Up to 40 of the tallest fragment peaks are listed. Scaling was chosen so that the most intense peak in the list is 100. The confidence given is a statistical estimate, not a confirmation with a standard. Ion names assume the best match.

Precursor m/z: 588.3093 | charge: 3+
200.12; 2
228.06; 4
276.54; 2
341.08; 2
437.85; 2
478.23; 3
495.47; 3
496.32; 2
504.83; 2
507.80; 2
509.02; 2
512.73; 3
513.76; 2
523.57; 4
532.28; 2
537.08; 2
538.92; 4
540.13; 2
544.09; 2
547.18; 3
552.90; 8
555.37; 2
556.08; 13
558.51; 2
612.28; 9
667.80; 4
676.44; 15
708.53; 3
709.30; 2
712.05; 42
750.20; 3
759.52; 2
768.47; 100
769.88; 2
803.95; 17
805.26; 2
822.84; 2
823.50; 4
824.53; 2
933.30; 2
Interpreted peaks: 495.47 = y8²⁺; 538.92 = y9²⁺ +S; 612.28 = y10²⁺ +F; 676.44 = y11²⁺ +Q; 712.05 = y12²⁺ +A; 768.47 = y13²⁺ +I; 512.73 = y13³⁺; 803.95 = y14²⁺ +A; 228.06 = b2 +(+57.02)-VA; 341.08 = b3 +I; 200.12 = a2
Match: (+57.02)-VAIAQFSDDVRLESR
Match probability: 0.80
Precursor neutral mass: 1761.906 Da

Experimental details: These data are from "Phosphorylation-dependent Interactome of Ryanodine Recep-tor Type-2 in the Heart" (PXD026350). Sample organism: Mus musculus. The study maps proteins that bind the cardiac ryanodine receptor RyR2 in mouse ventricles and asks how phosphorylation at serine 2814 changes these interactions. Wild-type ventricular lysates were pulled down with anti-RyR2 antibody, IgG isotype control or beads only. Parallel anti-RyR2 pull-downs were done from wild-type, S2814A (non-phosphorylatable) and S2814D (phosphomimetic) knock-in mice. Sample conditions: material: heart ventricle lysate. The digestion used trypsin. The instrument was LTQ Orbitrap Discovery, and the fragmentation method was CID. Fragments were measured at unit resolution, so match them within 0.5 m/z.